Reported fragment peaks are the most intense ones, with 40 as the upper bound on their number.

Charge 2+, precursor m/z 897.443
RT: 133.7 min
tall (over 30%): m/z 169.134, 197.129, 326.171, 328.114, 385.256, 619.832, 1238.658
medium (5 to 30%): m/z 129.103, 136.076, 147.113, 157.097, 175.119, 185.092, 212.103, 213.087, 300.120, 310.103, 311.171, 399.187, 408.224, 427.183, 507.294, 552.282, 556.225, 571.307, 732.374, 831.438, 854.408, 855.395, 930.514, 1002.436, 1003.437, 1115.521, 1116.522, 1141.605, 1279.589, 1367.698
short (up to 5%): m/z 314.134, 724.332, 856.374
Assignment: DDPVEPPNVVTMDPIR (95%)
Modified residues: none; Chemical formula: C77H124N20O27S; Backbone bonds with an ion: 9 of 15; Source protein: Ras-related protein rab-6.2 (rab-6.2, Q22782); Position in protein: 177-192
Interpreted peaks: int(PV-CO) at 169.134 | y1 at 175.119 | int(DP-CO) at 185.092 | int(PV) at 197.129 | int(PN) at 212.103 | int(DP) at 213.087 | a3 at 300.120 | b3-H2O at 310.103 | int(PNV) at 311.171 | int(PVE) at 326.171 | b3 at 328.114 | y3 at 385.256 | a4 at 399.187 | int(PPNV) at 408.224 | b4 at 427.183 | int(PPNVV) at 507.294 | b5 at 556.225 | y10(2+) at 571.307 | y11(2+) at 619.832 | y6 at 732.374 | y7 at 831.438 | y8 at 930.514 | y10 at 1141.605 | y11 at 1238.658 | y12 at 1367.698

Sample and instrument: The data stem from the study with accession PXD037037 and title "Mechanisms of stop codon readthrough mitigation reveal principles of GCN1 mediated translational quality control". The study covers Caenorhabditis elegans and Homo sapiens. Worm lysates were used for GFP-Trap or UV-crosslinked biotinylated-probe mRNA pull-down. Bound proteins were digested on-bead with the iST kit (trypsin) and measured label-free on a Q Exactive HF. Peptides were generated by digestion with trypsin. The measurements used Q Exactive HF as the mass spectrometer and HCD for fragmentation.